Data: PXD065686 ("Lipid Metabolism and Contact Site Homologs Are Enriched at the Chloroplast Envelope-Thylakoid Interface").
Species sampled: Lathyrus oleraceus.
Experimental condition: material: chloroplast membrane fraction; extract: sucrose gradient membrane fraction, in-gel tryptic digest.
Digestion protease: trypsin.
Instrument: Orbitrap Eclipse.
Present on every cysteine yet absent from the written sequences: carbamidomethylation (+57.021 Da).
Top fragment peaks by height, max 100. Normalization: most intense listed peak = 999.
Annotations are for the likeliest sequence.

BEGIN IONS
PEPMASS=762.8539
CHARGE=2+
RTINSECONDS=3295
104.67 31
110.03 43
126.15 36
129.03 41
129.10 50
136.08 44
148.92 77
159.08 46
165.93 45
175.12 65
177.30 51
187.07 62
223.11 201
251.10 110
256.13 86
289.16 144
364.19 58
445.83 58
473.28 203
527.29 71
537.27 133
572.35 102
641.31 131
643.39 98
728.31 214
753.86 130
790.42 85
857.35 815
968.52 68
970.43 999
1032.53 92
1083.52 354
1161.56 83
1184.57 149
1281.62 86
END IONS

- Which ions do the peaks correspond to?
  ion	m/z
y1+	175.12
y5+	728.31
y6+	857.35
y7+	970.43
y8+	1083.52
y9+	1184.57
y10+	1281.62
y10++	641.31
b2+	187.07
b6-H2O+	537.27
a2+	159.08
p-H2O++	753.86
int(GPT)	256.13
Y immonium	136.08

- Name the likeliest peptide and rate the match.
  GEGPTLIECETYR (0.99)

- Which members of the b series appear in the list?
  b2.

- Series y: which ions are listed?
  y1, y5, y6, y7, y8, y9 and y10.

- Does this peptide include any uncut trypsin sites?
  Count: 0.

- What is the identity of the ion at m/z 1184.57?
  The peak at m/z 1184.57 comes from y9+, that is, the last 9 residues (TLIECETYR), charge 1+.